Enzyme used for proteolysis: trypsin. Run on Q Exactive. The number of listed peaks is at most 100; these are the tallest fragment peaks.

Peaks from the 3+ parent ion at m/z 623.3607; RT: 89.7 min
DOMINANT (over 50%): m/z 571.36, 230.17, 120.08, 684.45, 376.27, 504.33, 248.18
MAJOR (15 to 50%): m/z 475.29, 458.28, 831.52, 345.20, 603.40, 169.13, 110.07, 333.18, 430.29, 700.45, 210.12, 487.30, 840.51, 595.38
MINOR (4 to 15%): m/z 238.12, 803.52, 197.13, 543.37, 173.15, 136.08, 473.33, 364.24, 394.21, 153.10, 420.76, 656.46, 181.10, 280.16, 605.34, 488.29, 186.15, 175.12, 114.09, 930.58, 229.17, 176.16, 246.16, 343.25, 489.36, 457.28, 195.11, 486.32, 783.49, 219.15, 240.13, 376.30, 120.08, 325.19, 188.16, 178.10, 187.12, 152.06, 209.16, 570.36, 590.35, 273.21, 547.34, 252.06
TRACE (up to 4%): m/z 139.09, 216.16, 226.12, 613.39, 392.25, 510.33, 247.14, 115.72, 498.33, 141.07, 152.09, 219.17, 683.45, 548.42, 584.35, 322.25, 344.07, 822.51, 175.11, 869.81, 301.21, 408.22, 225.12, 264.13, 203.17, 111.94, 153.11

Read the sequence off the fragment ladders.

Since the precursor at m/z 623.3607 has charge 3+, its neutral mass is 1867.060 Da.

The y-ion series, read from the C-terminus, with a start of 19.018 (water plus a proton):
y1 376.27: +357.25 = K(+229.16)
y2 504.33: +128.06 = Q
y3 603.40: +99.07 = V
y4 700.45: +97.05 = P
End of the y ladder to MH+: 1167.62 = residues not identified by this step

b series | from N-terminus | start H+ (1.007):
b1 345.20: +344.19 = D with the terminal +229.16
b2 458.28: +113.08 = L/I
b3 571.36: +113.08 = L/I
b4 684.45: +113.09 = L/I
b5 831.52: +147.07 = F
b6 930.58: +99.06 = V

Joining the ladders at b 930.58 and y 700.45: 238.04 = residues not identified by this step

These singly charged ions give only part of the sequence: (+229.16)-DLLLFV(238.04 Da)PVQK(+229.16). I and L are not distinguished.

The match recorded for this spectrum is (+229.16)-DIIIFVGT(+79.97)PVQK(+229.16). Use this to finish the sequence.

The gap of 238.04 is GT(+79.97), calculated 238.035.
The whole peptide comes to 1867.063 Da, against 1867.060 measured.

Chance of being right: 99%
Matched peaks:
* 120.08 = immonium F
* 169.13 = PV-CO internal
* 197.13 = PV internal
* 219.15 = FV-CO internal
* 230.17 = intact tag
* 247.14 = FV internal
* 325.19 = PVQ internal
* 345.20 = b1
* 376.27 = y1
* 392.25 = y5-H3PO4^2+
* 420.76 = y6-H3PO4^2+
* 430.29 = a2
* 458.28 = b2
* 486.32 = y2-H2O
* 487.30 = y2-NH3
* 504.33 = y2
* 543.37 = a3
* 571.36 = b3
* 603.40 = y3
* 656.46 = a4
* 684.45 = b4
* 700.45 = y4
* 783.49 = y5-H3PO4
* 803.52 = a5
* 831.52 = b5
* 840.51 = y6-H3PO4
* 930.58 = b6